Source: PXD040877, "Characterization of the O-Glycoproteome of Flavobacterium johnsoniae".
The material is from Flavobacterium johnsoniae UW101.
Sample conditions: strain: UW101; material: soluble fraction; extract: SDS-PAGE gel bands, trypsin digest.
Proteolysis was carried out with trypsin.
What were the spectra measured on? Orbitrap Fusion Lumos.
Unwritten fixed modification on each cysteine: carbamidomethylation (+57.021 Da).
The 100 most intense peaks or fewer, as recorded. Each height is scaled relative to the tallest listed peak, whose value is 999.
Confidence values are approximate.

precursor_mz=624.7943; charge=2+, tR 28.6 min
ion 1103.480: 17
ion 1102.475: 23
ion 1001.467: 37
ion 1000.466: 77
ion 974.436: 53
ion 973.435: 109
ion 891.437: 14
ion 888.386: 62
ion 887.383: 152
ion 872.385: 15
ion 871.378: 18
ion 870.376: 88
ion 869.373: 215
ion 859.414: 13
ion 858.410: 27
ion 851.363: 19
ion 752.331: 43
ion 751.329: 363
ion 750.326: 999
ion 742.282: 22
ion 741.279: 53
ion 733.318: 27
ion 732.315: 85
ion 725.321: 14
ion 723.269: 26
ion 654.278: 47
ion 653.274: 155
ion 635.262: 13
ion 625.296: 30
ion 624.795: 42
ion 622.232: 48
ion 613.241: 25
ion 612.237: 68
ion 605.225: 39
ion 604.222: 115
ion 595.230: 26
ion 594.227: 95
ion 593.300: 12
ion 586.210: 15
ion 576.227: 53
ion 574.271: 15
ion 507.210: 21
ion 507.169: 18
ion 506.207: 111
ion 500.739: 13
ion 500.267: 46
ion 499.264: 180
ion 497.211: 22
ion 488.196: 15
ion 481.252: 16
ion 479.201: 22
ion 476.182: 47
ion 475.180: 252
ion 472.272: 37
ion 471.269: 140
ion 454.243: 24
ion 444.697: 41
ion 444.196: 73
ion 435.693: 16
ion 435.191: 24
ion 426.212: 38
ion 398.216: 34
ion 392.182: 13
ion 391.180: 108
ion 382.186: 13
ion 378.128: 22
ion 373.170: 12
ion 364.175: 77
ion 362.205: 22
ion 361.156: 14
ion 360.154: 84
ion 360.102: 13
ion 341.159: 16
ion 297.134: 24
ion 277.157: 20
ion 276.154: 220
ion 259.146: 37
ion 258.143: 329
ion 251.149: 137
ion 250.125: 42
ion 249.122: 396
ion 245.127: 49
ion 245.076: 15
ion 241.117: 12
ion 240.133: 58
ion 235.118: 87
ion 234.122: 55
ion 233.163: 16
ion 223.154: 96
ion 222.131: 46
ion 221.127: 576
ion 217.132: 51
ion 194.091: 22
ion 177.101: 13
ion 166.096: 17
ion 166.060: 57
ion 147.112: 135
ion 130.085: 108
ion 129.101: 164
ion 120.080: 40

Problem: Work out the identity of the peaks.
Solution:
m/z 750.326: y6
m/z 221.127: a2
m/z 249.122: b2
m/z 751.329: y6 M+1
m/z 258.143: y2-H2O
m/z 475.180: int PFDD
m/z 276.154: y2
m/z 869.373: y7-H2O
m/z 499.264: b4
m/z 129.101: y1-H2O
m/z 653.274: y5
m/z 887.383: y7
m/z 471.269: a4
m/z 251.149: int IH
m/z 147.112: y1
m/z 604.222: int PFDDE
m/z 506.207: y4
m/z 973.435: b8
m/z 391.180: y3
m/z 130.085: y1-NH3
m/z 223.154: int IH-CO
m/z 870.376: y7-H2O M+1
m/z 235.118: int HP
m/z 732.315: y6-H2O
m/z 360.154: int PFD
m/z 1000.466: y8
m/z 444.196: y7^2
m/z 888.386: y7 M+1
m/z 974.436: b8 M+1
m/z 217.132: int PF-CO
m/z 245.127: int PF
m/z 654.278: y5 M+1
m/z 476.182: int PFDD M+1
m/z 500.267: b4 M+1
m/z 222.131: a2 M+1
m/z 752.331: y6 M+2
m/z 624.795: precursor^2
m/z 250.125: b2 M+1
m/z 444.697: y7^2 M+1
m/z 120.080: immonium F
m/z 605.225: int PFDDE M+1
m/z 1001.467: y8 M+1
m/z 472.272: a4 M+1
m/z 259.146: y2-H2O M+1
m/z 398.216: int FIH
m/z 625.296: precursor^2 M+1
m/z 733.318: y6-H2O M+1
m/z 858.410: b7
m/z 435.191: y7-H2O^2
m/z 1102.475: b9
m/z 362.205: b3
m/z 378.128: int FDD
m/z 497.211: int HPFD
m/z 507.210: y4 M+1
m/z 277.157: y2 M+1
m/z 507.169: int FDDE
m/z 871.378: y7-H2O M+2
m/z 1103.480: b9 M+1
m/z 435.693: y7-H2O^2 M+1
m/z 481.252: b4-H2O
m/z 872.385: y7-H2O M+3
m/z 488.196: y4-H2O
m/z 574.271: y9^2
m/z 245.076: int DE
m/z 361.156: int PFD M+1
m/z 382.186: int HPF
m/z 500.739: y8^2
m/z 859.414: b7 M+1
m/z 360.102: int DDE
m/z 635.262: y5-H2O
m/z 392.182: y3 M+1
m/z 373.170: y3-H2O

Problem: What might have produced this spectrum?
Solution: TFIHPFDDEK
Probability: 99%
Next best: none in contention

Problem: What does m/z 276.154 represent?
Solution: m/z 276.154 is due to y2, that is, the last 2 residues (EK), charge 1+.

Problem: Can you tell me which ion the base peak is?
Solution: m/z 750.326 is y6: the last 6 residues (PFDDEK), charge 1+.

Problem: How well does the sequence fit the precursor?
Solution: The calculated m/z is 624.7984, so the error is -6.6 ppm.

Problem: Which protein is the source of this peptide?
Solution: L-threonine dehydratase (ilvA, A5FIN1), residues 144 to 153.